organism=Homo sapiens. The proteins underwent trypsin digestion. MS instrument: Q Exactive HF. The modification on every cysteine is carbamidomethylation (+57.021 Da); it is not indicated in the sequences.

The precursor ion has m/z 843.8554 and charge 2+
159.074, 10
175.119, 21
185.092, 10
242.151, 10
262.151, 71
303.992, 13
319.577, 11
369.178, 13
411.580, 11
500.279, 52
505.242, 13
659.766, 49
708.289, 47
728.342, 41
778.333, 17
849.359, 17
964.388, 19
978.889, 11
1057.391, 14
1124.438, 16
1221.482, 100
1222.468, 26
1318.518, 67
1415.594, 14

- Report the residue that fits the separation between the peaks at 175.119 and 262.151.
  It works out to 87.032, which fits serine (S) (residue mass 87.032).

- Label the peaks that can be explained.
  175.119	y1
262.151	y2
369.178	b4
505.242	y4
659.766	y12^2+
708.289	y13^2+
778.333	y7
849.359	y8
964.388	y9
1124.438	y10
1221.482	y11
1318.518	y12
1415.594	y13

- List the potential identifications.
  {"GVDPPPCDAGTDQDSR": 0.99}

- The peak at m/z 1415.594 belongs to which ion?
  Ion: y13. m/z: 1415.594. Corresponds to the last 13 residues (PPPCDAGTDQDSR), charge 1+.

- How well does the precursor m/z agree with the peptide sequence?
  The error is +0.7 ppm relative to the theoretical m/z of 843.8548.